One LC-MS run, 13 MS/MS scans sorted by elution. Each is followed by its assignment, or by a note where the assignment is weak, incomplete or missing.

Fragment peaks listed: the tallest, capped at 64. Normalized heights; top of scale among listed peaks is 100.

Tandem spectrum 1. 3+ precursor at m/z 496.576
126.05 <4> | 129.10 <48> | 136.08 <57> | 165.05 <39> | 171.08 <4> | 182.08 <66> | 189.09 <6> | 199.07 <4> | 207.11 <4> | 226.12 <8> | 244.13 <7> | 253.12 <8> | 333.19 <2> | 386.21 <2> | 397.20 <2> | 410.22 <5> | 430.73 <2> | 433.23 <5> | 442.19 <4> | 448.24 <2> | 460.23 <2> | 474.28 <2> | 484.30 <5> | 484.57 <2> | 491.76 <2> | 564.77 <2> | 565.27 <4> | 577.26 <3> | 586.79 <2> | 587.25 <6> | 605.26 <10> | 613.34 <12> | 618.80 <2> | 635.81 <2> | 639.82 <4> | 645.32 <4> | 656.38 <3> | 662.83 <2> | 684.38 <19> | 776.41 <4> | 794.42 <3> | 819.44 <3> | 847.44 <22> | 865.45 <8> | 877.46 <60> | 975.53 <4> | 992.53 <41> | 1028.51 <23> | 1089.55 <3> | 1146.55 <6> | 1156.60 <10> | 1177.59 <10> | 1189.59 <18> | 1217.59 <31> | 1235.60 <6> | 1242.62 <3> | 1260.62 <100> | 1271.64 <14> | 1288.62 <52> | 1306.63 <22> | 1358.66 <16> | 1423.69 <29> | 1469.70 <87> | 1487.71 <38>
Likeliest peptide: ESDKYAERKGAAY
Estimated confidence: almost certain, 99%
Cleavages seen: 9 of 12
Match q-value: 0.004
Stretches of unproven order: R8-A11
Peak annotations:
y1	182.08
Y immonium	136.08
b12-H2O	1288.62
prec	1487.71
b11-H2O	1217.59
y9	1028.51
b12	1306.63
y8-H2O	847.44
y12	1358.66
y11	1271.64
b5-H2O	605.26
y10	1156.60
y8	865.45
y2	253.12
b10-H2O	1146.55
b11	1235.60
a2	189.09
y8 2+	433.23
y7-H2O	776.41
b4-H2O	442.19
b2-H2O	199.07
y7	794.42
y6 2+	333.19
y10 3+	386.21

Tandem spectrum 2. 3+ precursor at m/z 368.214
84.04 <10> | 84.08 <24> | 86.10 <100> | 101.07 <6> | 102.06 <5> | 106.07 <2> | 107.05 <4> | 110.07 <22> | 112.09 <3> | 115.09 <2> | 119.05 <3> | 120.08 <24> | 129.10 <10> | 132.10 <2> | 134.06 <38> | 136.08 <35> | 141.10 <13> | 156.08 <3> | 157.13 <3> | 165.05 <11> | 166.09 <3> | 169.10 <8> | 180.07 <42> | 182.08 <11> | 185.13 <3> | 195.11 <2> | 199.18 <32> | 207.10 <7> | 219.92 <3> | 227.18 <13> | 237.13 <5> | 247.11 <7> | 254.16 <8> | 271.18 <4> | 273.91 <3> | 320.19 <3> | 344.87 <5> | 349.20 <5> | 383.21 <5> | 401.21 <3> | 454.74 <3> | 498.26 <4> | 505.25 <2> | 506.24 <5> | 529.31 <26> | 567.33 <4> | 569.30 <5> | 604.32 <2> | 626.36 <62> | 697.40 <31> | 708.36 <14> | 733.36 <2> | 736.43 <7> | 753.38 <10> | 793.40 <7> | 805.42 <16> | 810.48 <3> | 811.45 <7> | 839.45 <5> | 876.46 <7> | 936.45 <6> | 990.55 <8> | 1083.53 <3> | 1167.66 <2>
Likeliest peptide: unassigned

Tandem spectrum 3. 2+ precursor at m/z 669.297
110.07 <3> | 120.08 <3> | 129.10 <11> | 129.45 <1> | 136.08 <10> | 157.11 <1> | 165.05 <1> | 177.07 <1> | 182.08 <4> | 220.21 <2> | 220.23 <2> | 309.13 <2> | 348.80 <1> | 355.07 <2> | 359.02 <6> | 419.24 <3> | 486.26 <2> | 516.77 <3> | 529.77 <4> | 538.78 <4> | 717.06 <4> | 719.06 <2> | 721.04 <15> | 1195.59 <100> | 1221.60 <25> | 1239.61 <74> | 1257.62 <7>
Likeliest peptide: no reliable match

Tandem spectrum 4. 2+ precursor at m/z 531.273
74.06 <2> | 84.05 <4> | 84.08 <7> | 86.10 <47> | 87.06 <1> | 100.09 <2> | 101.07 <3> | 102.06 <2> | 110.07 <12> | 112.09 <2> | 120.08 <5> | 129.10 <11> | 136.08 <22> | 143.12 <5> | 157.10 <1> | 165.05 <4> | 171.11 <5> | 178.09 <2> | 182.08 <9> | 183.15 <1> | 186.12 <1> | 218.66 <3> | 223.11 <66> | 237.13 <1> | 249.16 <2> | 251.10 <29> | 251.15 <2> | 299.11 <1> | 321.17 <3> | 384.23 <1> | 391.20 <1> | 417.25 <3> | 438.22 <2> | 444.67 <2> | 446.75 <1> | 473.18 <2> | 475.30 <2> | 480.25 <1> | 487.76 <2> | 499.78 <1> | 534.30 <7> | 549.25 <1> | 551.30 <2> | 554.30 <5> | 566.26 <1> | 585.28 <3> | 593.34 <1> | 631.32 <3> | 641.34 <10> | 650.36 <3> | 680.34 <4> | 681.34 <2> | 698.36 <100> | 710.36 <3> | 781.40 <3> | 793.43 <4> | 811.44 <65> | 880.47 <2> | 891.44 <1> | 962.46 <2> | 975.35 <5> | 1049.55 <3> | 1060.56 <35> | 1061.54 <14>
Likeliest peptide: SYIGSHREL
Estimated confidence: almost certain, 98%
Cleavages seen: 6 of 8
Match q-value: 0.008
Stretches of unproven order: R7-L9
Peak annotations:
y6	698.36
a2	223.11
y7	811.44
L/I immonium	86.10
b2	251.10
Y immonium	136.08
prec	1061.54
H immonium	110.07
y5	641.34
internal IG-CO	143.12
internal IG	171.11
y4	554.30
y7-H2O	793.43
E-H2O immonium	84.05
y6-H2O	680.34
y3	417.25
y5 2+	321.17
R-NH3 immonium	112.09
E immonium	102.06
y8 2+	487.76
internal GSHR	438.22

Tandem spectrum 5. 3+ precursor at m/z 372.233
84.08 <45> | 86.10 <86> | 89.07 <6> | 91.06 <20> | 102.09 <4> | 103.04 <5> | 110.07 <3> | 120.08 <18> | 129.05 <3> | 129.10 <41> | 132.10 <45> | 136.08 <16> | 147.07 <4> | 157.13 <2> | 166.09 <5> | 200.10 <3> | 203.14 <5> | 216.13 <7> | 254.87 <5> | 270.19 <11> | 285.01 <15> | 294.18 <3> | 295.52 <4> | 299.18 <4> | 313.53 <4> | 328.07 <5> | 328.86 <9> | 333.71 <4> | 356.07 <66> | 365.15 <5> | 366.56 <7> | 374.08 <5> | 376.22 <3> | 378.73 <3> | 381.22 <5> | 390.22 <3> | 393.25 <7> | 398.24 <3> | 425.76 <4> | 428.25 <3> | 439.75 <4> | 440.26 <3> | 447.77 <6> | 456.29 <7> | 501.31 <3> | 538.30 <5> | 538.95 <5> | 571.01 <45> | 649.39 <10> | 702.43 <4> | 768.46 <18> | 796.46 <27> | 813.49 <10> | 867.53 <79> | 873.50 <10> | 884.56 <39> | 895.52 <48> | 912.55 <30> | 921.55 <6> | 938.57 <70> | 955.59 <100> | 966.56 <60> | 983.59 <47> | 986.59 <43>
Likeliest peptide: KQRPRFVAL
Estimated confidence: highly likely, 95%
Cleavages seen: 6 of 8
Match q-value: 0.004
Stretches of unproven order: Q2-R3, P4-R5
Peak annotations:
a8	955.59
L/I immonium	86.10
b8-NH3	966.56
b7-NH3	895.52
b8	983.59
y1	132.10
K-NH3 immonium	84.08
y8	986.59
a7	884.56
b7	912.55
b6-NH3	796.46
b2-H2O 2+	120.08
b5-NH3	649.39
b6	813.49
prec-NH3 3+	366.56
b7-H2O 2+	447.77
y2	203.14
b5 2+	333.71
y6	702.43
b6-H2O 2+	398.24

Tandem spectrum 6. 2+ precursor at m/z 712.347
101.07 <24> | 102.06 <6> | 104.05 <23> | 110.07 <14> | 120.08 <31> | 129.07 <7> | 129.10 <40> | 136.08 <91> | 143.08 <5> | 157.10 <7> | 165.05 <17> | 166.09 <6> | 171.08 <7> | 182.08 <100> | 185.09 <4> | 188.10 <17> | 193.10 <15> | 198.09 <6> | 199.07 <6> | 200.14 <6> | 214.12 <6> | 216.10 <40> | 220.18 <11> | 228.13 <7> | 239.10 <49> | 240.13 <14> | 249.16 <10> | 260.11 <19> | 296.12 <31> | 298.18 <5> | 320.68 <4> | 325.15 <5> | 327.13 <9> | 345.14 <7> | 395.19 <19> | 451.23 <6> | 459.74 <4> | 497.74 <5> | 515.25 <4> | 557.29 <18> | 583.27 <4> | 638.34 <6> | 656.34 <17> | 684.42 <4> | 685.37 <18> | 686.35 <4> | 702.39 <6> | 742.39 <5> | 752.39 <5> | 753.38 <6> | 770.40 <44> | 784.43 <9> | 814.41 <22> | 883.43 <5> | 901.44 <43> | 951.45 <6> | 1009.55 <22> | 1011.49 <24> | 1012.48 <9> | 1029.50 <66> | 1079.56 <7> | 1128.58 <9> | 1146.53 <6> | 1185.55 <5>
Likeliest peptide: no peptide assigned

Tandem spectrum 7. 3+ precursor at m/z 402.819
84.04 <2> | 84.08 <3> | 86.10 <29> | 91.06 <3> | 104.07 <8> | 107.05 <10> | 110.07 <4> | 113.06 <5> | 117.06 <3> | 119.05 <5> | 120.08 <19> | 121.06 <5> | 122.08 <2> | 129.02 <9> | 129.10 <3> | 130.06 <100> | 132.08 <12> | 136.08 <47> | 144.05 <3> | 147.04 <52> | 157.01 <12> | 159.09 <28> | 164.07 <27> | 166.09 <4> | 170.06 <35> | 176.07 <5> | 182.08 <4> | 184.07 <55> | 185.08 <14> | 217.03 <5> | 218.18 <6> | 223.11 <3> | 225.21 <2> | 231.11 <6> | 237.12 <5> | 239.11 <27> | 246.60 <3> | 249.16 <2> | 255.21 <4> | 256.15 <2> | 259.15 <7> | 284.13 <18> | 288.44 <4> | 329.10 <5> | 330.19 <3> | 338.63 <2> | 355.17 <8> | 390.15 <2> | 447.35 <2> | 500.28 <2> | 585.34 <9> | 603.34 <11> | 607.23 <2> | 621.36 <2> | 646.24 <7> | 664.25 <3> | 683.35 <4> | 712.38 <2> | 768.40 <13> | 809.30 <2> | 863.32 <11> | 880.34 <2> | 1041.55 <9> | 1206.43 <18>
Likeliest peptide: no confident match

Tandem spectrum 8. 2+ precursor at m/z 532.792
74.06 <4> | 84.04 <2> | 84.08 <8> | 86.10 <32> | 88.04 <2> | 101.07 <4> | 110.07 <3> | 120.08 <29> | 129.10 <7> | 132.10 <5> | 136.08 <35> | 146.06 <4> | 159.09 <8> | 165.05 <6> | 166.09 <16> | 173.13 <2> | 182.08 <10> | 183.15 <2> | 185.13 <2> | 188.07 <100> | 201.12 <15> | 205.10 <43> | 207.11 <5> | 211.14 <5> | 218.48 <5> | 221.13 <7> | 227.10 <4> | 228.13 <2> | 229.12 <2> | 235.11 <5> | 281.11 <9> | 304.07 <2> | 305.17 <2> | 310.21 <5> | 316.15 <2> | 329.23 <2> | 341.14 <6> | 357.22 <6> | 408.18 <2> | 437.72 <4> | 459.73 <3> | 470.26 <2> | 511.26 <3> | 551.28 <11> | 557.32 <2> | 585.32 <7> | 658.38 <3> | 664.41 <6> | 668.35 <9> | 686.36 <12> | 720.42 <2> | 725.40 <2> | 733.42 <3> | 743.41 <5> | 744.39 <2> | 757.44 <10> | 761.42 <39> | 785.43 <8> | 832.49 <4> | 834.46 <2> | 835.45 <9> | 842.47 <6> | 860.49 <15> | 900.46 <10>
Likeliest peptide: KYGTTPLVW
Estimated confidence: more likely than not, 70%
Other contenders: anything else (less likely, 30%)
Peak annotations:
y1	205.10
b7	761.42
Y immonium	136.08
L/I immonium	86.10
b8	860.49
b5	551.28
K-NH3 immonium	84.08
W immonium	159.09
b8-H2O	842.47
internal PLV	310.21
b7-H2O	743.41
T immonium	74.06
a8	832.49
a7	733.42
b7-NH3	744.39

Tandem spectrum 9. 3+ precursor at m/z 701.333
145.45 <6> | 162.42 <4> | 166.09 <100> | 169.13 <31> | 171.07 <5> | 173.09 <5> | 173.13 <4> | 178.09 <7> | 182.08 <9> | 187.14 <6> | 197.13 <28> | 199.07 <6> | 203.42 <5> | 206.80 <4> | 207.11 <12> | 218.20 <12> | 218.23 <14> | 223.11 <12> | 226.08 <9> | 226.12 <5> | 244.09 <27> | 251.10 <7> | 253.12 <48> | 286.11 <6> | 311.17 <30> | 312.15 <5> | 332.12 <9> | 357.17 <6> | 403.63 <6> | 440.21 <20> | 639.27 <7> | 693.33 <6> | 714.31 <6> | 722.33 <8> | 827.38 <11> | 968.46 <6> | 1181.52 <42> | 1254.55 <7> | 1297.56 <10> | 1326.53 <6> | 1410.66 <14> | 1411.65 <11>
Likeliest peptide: no reliable match

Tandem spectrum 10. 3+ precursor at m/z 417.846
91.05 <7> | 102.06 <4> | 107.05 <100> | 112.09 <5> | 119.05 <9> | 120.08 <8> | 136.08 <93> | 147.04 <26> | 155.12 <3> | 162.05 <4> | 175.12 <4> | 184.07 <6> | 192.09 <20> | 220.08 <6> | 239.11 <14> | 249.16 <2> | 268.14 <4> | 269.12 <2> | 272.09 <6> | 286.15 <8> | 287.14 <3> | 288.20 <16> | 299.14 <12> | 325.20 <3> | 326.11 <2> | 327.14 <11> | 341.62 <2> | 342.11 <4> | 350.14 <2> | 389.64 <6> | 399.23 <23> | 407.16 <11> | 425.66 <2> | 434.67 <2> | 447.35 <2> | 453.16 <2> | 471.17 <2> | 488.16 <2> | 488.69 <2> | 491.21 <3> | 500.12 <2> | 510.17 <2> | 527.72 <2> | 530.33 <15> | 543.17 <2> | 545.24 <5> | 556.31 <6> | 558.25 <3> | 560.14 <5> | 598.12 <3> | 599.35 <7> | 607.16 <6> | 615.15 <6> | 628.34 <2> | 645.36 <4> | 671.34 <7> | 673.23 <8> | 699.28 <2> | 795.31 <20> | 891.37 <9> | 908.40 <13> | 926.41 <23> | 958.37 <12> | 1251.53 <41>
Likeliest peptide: no confident match

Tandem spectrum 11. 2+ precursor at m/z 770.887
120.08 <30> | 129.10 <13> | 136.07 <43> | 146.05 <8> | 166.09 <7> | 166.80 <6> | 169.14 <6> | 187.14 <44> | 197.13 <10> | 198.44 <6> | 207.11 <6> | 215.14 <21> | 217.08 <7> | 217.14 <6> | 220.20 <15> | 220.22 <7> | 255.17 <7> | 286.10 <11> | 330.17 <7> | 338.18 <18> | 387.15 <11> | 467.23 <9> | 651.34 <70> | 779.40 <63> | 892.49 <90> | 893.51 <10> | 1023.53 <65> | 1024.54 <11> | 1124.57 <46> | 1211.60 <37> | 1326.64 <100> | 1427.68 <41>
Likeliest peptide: ITDSTMLQAIERY
Estimated confidence: almost certain, 99%
Cleavages seen: 10 of 12
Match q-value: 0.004
Stretches of unproven order: A9-I10, R12-Y13
Peak annotations:
y11	1326.64
y7	892.49
y5	651.34
y8	1023.53
y6	779.40
y9	1124.57
a2	187.14
Y immonium	136.07
y12	1427.68
y10	1211.60
b2	215.14
y2	338.18
b2-H2O	197.13
y3	467.23
internal TD	217.08
b3	330.17

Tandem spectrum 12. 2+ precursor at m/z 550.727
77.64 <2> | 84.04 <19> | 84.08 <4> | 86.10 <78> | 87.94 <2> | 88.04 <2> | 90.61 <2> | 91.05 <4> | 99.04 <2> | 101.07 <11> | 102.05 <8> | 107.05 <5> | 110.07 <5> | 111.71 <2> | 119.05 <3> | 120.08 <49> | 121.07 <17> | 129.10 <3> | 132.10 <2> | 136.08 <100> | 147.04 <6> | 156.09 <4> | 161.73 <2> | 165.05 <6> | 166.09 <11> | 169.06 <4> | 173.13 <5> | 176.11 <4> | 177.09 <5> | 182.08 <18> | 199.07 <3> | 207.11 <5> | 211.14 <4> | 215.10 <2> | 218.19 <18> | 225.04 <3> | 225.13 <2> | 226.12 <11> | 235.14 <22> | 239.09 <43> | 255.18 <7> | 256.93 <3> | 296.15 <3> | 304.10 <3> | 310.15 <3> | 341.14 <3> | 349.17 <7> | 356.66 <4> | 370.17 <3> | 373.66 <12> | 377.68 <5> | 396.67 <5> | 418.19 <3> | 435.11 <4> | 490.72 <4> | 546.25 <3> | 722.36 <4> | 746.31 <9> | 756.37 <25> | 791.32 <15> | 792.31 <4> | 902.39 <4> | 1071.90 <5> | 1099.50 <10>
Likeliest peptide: no peptide assigned

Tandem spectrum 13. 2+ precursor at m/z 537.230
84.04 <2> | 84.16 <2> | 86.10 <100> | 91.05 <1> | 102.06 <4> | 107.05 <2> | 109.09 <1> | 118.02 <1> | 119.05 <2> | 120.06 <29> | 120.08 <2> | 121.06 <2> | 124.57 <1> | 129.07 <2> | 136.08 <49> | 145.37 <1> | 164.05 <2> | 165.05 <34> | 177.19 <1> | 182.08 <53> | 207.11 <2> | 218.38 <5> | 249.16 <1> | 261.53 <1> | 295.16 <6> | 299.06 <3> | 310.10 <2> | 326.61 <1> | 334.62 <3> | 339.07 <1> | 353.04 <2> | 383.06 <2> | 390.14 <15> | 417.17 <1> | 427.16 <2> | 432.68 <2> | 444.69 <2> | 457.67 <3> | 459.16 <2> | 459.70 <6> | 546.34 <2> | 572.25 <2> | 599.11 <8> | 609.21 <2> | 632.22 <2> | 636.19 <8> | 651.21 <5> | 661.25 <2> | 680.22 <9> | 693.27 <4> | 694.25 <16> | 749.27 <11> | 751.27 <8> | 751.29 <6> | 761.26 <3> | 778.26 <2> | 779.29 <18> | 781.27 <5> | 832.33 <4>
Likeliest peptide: no peptide assigned

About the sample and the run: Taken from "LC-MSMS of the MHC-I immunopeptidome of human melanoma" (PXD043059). The biological source of the sample is Homo sapiens. Sample details: extract: MHC class I immunoprecipitated peptides. The peptides under study were measured in the absence of a protease digestion step. Mass spectrometer: orbitrap.